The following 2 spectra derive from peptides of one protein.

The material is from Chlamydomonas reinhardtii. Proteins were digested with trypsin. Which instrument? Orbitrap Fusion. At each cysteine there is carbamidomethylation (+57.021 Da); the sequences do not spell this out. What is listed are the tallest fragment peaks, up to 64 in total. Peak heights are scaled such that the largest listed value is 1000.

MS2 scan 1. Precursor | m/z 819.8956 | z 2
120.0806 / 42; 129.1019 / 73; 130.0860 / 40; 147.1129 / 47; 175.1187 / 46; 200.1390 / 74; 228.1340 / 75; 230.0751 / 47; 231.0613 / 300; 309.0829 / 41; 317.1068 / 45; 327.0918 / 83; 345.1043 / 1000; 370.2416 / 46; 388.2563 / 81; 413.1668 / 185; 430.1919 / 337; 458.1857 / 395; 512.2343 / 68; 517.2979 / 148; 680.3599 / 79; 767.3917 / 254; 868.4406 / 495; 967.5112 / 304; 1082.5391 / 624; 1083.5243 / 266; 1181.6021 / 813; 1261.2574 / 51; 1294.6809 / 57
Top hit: DDNIVDVTSYEQLK
Probability: 99%
Peak labels: 129.1019 y1-H2O, 130.0860 y1-NH3, 147.1129 y1, 200.1390 NI-CO internal, 228.1340 NI internal, 230.0751 DN internal, 231.0613 b2, 317.1068 a3, 327.0918 b3-H2O, 345.1043 b3, 370.2416 y3-H2O, 388.2563 y3, 430.1919 a4, 458.1857 b4, 517.2979 y4, 680.3599 y5, 767.3917 y6, 868.4406 y7, 967.5112 y8, 1082.5391 y9, 1181.6021 y10, 1294.6809 y11

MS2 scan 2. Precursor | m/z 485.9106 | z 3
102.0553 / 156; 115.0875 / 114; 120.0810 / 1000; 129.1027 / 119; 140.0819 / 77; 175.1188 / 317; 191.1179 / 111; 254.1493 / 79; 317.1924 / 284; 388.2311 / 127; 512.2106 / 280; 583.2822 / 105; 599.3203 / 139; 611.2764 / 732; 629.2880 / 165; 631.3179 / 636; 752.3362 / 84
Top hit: EEDRVPVNEAAAR
Probability: 99%
Peak labels: 102.0553 a1, 175.1188 y1, 317.1924 y3, 388.2311 y4, 512.2106 b4-H2O, 599.3203 y11^2+, 611.2764 b5-H2O, 629.2880 b5, 631.3179 y6

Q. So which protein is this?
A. proline--tRNA ligase (CHLRE_09g406200v5, A0A2K3DFA0).

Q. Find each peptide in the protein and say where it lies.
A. EEDRVPVNEAAAR (377-389), DDNIVDVTSYEQLK (486-499).

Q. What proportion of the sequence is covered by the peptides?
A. 27 of 561 residues covered (5%).